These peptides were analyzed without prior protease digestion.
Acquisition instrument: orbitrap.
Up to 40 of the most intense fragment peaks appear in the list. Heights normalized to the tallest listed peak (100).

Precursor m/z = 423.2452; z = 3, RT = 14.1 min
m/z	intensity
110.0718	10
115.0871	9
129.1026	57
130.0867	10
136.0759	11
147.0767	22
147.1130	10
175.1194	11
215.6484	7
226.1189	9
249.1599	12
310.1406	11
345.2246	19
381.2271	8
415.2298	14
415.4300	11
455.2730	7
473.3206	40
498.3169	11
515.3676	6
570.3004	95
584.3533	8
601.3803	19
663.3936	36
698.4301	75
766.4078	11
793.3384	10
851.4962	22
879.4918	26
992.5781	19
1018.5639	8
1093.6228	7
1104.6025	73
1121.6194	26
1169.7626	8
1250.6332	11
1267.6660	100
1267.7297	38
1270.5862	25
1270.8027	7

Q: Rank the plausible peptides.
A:
  GRLQDPQKVAR (confidence 99%)

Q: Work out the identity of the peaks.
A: y1 (175.1194) | y3 (345.2246) | b4 (455.2730) | y4 (473.3206) | b5 (570.3004) | y5-17 (584.3533) | y5 (601.3803) | y6 (698.4301) | b10 (1093.6228) | parent (1267.7297)

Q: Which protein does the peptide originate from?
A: Sphingosine-1-phosphate phosphatase 1 (SGPP1, Q9BX95), residues 12 to 22.

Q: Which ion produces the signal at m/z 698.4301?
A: m/z 698.4301, ion y6, the last 6 residues (PQKVAR), charge 1+.